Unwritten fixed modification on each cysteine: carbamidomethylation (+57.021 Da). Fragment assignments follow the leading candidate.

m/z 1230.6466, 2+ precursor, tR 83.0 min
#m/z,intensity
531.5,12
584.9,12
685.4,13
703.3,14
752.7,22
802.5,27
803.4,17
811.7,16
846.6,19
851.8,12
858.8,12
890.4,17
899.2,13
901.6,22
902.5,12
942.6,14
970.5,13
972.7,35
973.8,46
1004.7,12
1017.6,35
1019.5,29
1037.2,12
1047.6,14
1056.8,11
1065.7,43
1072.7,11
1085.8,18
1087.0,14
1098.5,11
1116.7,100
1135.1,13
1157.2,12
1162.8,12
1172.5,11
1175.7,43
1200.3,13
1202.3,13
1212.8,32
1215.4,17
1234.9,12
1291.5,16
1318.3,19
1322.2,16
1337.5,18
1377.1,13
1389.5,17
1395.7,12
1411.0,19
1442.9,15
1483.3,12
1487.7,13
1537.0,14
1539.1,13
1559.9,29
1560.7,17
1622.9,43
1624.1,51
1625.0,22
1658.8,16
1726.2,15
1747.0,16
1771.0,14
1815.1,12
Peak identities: 1175.7 -> y11+ | 1019.5 -> y9+ | 890.4 -> y8+ | 803.4 -> y7+ | 1747.0 -> y16+ | 942.6 -> b8+ | 1157.2 -> y21++ | 1172.5 -> b10+
Call: FLQPDIDIETLGVESGVWLSNK, 90%
Modifications: none; Chemical formula: C112H174N26O36; Bond coverage: 8 of 21; Protein match: Dihydroorotate dehydrogenase 2 (H641_03812, U1FC64); Organism: Cutibacterium granulosum; Observed mass: 2459.279 Da

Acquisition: Species: Cutibacterium granulosum DSM 20700. Proteolysis was carried out with trypsin. Note that the data were acquired on Orbitrap Fusion Lumos with CID fragmentation. Fragment m/z values are accurate only to about 0.5.